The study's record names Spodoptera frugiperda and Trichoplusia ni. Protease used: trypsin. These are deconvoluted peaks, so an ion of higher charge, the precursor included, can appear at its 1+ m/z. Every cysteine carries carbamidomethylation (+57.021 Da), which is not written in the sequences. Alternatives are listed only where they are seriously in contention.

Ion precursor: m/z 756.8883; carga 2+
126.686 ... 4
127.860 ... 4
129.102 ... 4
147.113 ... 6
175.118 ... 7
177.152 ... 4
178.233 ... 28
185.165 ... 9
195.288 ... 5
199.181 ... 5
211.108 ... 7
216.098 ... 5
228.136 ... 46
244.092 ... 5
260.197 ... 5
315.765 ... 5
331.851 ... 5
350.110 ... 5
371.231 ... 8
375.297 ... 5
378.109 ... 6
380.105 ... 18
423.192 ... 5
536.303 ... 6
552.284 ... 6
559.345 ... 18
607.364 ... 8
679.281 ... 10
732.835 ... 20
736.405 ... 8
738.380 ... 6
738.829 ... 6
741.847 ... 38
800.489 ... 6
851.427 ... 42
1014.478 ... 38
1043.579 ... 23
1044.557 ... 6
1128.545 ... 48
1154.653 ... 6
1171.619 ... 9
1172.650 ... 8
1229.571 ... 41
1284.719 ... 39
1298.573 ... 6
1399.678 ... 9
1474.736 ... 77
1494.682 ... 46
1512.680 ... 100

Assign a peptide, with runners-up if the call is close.
IGITNYDEYGLVR
Confidence: very strong, 99%

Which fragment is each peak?
1128.545	y9
851.427	y7
1229.571	y10
1014.478	y8
1399.678	y12
607.364	y5
736.405	y6
175.118	y1

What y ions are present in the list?
y1, y5, y6, y7, y8, y9, y10 and y12.

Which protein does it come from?
Talin-1 (LOC118280010, A0A9R0F135, Spodoptera frugiperda), residues 122 to 134; number of other genes with the same peptide: 2.

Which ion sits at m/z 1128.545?
The peak at m/z 1128.545 comes from y9, that is, the last 9 residues (NYDEYGLVR), charge 1+.

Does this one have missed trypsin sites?
None.